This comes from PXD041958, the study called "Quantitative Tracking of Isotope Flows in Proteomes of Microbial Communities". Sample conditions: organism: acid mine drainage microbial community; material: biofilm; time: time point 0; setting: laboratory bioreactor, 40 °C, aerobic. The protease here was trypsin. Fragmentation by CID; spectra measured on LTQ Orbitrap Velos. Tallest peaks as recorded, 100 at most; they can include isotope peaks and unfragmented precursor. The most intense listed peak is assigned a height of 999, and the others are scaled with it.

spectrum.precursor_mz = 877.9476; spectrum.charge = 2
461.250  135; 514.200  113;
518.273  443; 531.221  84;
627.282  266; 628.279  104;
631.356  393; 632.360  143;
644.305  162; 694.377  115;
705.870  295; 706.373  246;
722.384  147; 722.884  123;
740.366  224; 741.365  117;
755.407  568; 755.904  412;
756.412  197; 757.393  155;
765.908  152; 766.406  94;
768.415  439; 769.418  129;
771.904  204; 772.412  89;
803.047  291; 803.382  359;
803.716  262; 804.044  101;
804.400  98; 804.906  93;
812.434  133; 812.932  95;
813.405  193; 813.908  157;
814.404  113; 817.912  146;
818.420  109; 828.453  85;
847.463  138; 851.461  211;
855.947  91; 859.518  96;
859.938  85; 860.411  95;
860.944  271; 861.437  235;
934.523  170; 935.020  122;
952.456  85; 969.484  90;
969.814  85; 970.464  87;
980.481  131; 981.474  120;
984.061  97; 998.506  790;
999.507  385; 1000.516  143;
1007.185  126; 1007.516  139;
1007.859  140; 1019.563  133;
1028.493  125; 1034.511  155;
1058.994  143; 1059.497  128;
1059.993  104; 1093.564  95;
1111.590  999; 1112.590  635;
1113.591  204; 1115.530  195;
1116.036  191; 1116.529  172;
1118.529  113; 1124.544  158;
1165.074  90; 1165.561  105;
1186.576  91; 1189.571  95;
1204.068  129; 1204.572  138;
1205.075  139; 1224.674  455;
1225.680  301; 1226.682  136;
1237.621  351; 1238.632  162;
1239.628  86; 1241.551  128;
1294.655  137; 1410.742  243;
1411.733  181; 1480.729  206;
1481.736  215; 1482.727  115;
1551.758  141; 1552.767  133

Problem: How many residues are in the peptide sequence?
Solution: It contains 16 residues.

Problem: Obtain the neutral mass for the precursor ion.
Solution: 1753.881 Da, the result of (m/z minus 1.00728) times 2.

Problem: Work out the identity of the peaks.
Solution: 461.25 y4 | 518.27 y5 | 631.36 y6 | 768.42 y7 | 998.51 y9 | 1111.59 y10 | 1224.67 y11 | 1410.74 y13 | 705.87 y13^2 | 755.41 y14^2 | 812.43 y15^2 | 531.22 b5 | 644.31 b6 | 757.39 b7 | 1124.54 b10 | 1237.62 b11 | 1294.66 b12 | 1480.73 b13 | 1551.76 b14 | 851.46 y8-H2O | 980.48 y9-H2O | 1093.56 y10-H2O | 514.20 b5-NH3 | 627.28 b6-NH3 | 740.37 b7-NH3 | 969.48 b9-H2O | 970.46 b9-NH3 | 632.36 y6 13C | 706.37 y13^2 13C | 741.37 b7-NH3 13C | 755.90 y14^2 13C | 756.41 y14^2 13C2 | 769.42 y7 13C | 812.93 y15^2 13C | 999.51 y9 13C | 1000.52 y9 13C2 | 1112.59 y10 13C | 1113.59 y10 13C2 | 1225.68 y11 13C | 1226.68 y11 13C2 | 1238.63 b11 13C | 1239.63 b11 13C2 | 1481.74 b13 13C | 1482.73 b13 13C2 | 1552.77 b14 13C

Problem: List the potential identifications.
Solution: MNVGQ(+0.98)ILETHLGWAGK
Confidence: 98%

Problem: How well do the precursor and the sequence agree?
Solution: theoretical_mz=877.9483; error=-0.9 ppm.

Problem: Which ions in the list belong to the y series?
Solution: y4, y5, y6, y7, y9, y10, y11, y13, y14 and y15.

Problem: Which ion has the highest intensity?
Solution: mz=1111.590; ion=y10; description=the last 10 residues (LETHLGWAGK), charge 1+